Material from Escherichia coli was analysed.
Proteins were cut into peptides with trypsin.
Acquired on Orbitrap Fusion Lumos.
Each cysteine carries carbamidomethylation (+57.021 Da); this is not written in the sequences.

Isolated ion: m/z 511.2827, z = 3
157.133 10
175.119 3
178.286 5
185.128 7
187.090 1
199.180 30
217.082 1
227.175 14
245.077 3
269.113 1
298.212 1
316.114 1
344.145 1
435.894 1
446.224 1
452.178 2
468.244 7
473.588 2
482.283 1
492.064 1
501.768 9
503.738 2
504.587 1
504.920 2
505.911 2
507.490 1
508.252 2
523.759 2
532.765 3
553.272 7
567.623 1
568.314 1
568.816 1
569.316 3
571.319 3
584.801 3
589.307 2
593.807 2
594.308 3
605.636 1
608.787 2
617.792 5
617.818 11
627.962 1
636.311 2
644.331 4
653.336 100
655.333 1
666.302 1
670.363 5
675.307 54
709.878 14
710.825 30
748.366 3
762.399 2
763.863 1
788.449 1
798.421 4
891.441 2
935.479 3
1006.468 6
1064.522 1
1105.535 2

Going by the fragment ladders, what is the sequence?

Since the precursor at m/z 511.2827 has charge 3+, its neutral mass is 1530.826 Da.

y fragments, read from the C-terminus, starting with one water and one proton (19.018):
y1 175.119: +156.101 = R
y 482.283: +307.164 = unidentified residues
y 569.316: +87.033 = S
y 670.363: +101.047 = T
y 798.421: +128.058 = Q
y 935.479: +137.058 = H
y 1064.522: +129.043 = E
Beyond the last y ion, up to the whole peptide (MH+): 467.31 = unidentified residues

The b series is read from the N-terminus and starts from a proton (1.007):
b2 227.175: +226.168 = perhaps L/I + L/I
b3 298.212: +71.037 = A

The complement of y 1064.522 lies 170.11 from b 298.212: a gap that may be A + V, or G + L/I (this step gives no order)

Putting the steps together: [226.168 Da]A[170.11 Da]EHQTS[307.164 Da]R. This is not a full sequence.

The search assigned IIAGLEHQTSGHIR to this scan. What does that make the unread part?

II weighs 226.168, for the gap of 226.168.
GL weighs 170.106, for the gap of 170.11.
GHI weighs 307.164, for the gap of 307.164.
Calculated mass 1530.827 Da; observed 1530.826 Da.

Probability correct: 99%
Peaks accounted for: 175.119: y1; 199.180: a2; 227.175: b2; 298.212: b3; 435.894: y12^3; 468.244: y8^2; 473.588: y13^3; 482.283: y4; 508.252: internal LEHQ; 523.759: y9-H2O^2; 532.765: y9^2; 569.316: y5; 589.307: y10^2; 617.818: y11^2; 644.331: y12-H2O^2; 653.336: y12^2; 670.363: y6; 709.878: y13^2; 798.421: y7; 935.479: y8; 1064.522: y9
Apparently also in the isolation window: LADEVDESAKEAEK, 3+, precursor 511.91. Ions: 185.128: b2; 762.399: y7; 891.441: y8; 1006.468: y9; 1105.535: y10